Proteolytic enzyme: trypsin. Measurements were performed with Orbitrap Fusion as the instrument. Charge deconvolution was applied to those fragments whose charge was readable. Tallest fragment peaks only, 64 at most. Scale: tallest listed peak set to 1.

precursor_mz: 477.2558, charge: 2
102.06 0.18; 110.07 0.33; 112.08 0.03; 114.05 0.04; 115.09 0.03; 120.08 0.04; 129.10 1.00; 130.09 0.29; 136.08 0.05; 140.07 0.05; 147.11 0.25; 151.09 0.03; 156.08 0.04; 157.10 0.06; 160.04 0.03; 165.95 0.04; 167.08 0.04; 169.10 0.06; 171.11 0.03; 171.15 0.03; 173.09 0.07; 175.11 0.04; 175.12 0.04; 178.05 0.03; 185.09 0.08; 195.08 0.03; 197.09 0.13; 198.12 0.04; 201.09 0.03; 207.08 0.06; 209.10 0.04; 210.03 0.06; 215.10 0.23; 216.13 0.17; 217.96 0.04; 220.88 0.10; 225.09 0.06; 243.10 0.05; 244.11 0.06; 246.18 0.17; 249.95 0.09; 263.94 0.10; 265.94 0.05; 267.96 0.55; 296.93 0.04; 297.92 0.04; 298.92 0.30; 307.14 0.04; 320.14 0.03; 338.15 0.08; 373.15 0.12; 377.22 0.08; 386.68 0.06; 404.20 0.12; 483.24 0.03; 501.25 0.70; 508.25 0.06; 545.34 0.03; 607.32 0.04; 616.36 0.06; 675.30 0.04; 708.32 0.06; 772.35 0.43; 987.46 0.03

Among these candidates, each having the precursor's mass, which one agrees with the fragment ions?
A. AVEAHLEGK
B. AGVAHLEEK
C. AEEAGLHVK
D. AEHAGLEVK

(D)

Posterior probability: 99%
Matched peaks: {"E immonium": 102.06, "H immonium": 110.07, "y1-H2O+": 129.10, "y1-NH3+": 130.09, "y1+": 147.11, "a2+": 173.09, "b2+": 201.09, "y2+": 246.18, "b3-H2O+": 320.14, "b3+": 338.15, "y7++": 377.22, "b8++": 404.20, "y5+": 545.34, "y6+": 616.36, "b7+": 708.32}